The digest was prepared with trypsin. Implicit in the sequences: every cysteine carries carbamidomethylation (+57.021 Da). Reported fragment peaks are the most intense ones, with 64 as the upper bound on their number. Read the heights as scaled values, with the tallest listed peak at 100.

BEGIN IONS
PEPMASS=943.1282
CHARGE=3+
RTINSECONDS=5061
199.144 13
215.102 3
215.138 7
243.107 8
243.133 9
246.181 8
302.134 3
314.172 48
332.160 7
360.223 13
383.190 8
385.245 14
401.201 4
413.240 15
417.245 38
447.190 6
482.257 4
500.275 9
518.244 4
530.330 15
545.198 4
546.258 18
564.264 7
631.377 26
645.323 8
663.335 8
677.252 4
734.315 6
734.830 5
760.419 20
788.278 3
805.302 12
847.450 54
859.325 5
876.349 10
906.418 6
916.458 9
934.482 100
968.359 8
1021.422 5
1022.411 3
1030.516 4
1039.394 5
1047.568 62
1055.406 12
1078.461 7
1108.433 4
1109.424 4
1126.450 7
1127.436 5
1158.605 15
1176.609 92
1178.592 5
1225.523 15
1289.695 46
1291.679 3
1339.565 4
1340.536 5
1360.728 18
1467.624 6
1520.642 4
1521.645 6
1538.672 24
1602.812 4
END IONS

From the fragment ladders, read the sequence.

Precursor neutral mass is 2826.363 Da (m/z 943.1282, charge state 3+).

y ions, from the C-terminus, starting at water plus a proton (19.018):
y2 246.181: +227.163 = possibly K + V (order not shown)
y3 360.223: +114.042 = N
y4 417.245: +57.022 = G
y5 530.330: +113.085 = L/I
y6 631.377: +101.047 = T
y7 760.419: +129.042 = E
y8 847.450: +87.031 = S
y9 934.482: +87.032 = S
y10 1047.568: +113.086 = L/I
y11 1176.609: +129.041 = E
y12 1289.695: +113.086 = L/I
y13 1360.728: +71.033 = A
y15 1602.812: +242.084 = possibly N + Q (order not shown)
Between the last y ion and the whole peptide (MH+): 1224.56 = a gap (residues unknown)

For the b series, read from the N-terminus and start from a proton (1.007):
b2 199.144: +198.137 = maybe V + V
b3 314.172: +115.028 = D
b4 413.240: +99.068 = V
b5 500.275: +87.035 = S
b6 663.335: +163.060 = Y
b ion 906.418: +243.083 = possibly D + Q, or E + N, or G + W (order not shown)
b ion 1078.461: +172.043 = possibly D + G (order not shown)
b ion 1225.523: +147.062 = F
b ion 1339.565: +114.042 = N
b ion 1467.624: +128.059 = Q
b ion 1538.672: +71.048 = A

Reading, N- to C-terminus: <gap 198.137>DVSY<gap 243.083><gap 172.043>FNQALELSSETLGN<gap 227.163> (unresolved stretches are given as masses). I and L are not distinguished.

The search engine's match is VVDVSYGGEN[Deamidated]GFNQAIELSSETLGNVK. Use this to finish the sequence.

- VV: calculated 198.137, observed 198.137
- GGE: calculated 243.086, observed 243.083
- N[Deamidated]G: calculated 172.048, observed 172.043
- VK: calculated 227.163, observed 227.163
The peptide's calculated mass is 2826.356 Da.

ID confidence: 95%
What each peak is: b2 = 199.144, internal-VD = 215.102, internal-TL = 215.138, internal-NQ = 243.107, internal-IE = 243.133, y2 = 246.181, internal-DVS = 302.134, b3 = 314.172, y3 = 360.223, a4 = 385.245, internal-VDVS = 401.201, b4 = 413.240, y4 = 417.245, b5-H2O = 482.257, b5 = 500.275, y5 = 530.330, y6 = 631.377, b6-H2O = 645.323, b6 = 663.335, y7 = 760.419, y8 = 847.450, b9 = 906.418, y9 = 934.482, y10 = 1047.568, b11 = 1078.461, y11-H2O = 1158.605, y11 = 1176.609, b12 = 1225.523, y12 = 1289.695, b13 = 1339.565, y13 = 1360.728, b14 = 1467.624, b15-H2O = 1520.642, b15-NH3 = 1521.645, b15 = 1538.672, y15 = 1602.812